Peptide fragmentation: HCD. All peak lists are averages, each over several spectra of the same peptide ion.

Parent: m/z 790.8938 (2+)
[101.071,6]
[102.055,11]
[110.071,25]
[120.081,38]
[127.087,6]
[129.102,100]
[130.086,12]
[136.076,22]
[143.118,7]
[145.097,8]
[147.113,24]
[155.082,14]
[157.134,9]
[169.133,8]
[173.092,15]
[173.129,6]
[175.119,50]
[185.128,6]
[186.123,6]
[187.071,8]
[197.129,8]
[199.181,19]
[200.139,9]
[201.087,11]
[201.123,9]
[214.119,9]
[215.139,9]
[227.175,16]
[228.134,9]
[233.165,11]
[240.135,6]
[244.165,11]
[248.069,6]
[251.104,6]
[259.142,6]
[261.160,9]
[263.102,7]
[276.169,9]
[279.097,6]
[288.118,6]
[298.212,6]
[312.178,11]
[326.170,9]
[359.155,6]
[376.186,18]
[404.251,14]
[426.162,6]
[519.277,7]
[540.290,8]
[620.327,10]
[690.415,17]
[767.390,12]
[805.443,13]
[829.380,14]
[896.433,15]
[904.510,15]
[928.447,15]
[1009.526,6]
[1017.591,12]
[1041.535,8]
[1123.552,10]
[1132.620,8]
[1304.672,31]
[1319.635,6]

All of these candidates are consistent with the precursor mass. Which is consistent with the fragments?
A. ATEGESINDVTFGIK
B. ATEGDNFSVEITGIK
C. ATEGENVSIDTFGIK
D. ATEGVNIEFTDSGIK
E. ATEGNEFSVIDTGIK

Option D: ATEGVNIEFTDSGIK.

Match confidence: 99%
Matched peaks: y1-H2O (129.102); immonium F (120.081); y1 (147.113); y8 (896.433); b2 (173.092); b2-H2O (155.082); y4 (404.251); y1-NH3 (130.086); y7 (767.390); immonium E (102.055); y6 (620.327); y10 (1123.552); a2 (145.097); y5 (519.277); b4 (359.155); TEG internal (288.118); y9 (1009.526)